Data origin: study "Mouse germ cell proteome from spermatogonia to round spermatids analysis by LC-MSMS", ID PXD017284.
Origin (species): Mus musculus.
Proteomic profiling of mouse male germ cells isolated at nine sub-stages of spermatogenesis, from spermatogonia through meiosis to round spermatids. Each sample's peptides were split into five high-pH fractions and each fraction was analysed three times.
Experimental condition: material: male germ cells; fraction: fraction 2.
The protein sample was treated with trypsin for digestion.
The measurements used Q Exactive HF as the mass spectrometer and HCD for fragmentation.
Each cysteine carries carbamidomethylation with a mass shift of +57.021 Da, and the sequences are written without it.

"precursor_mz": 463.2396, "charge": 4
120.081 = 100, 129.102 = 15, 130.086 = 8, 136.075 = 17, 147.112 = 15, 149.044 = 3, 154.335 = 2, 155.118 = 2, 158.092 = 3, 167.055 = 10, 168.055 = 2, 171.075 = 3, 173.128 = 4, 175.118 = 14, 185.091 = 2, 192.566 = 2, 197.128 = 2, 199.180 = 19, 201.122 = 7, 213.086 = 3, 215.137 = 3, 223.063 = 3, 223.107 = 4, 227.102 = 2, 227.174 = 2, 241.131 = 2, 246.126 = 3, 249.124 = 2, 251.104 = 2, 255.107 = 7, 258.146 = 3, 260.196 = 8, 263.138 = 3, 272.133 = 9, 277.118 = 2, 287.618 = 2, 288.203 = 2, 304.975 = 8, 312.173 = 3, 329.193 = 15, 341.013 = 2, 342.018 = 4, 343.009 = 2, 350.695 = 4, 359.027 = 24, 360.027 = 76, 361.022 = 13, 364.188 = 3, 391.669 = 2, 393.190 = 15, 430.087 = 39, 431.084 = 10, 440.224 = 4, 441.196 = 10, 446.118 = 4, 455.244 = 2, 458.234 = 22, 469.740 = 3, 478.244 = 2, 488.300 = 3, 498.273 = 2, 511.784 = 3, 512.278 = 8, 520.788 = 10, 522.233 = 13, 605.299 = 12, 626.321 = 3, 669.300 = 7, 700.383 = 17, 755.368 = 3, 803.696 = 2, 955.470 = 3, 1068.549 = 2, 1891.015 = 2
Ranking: {"DRPKEESLLLFEAM[Oxidation]R": "high"}
Modified residues: oxidation on M14 | Intensity explained: 35% | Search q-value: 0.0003 | Protein's organism: Mus musculus
Explained peaks:
imm F: 120.081
y1-NH3: 158.092
y1: 175.118
b2-NH3: 255.107
b2: 272.133
y3-CH4SO: 329.193
y3: 393.190
y4-CH4SO: 458.234
b8(2+): 478.244
y4: 522.233
y5-CH4SO: 605.299
b5: 626.321
y5: 669.300
b6: 755.368
b8: 955.470
b9: 1068.549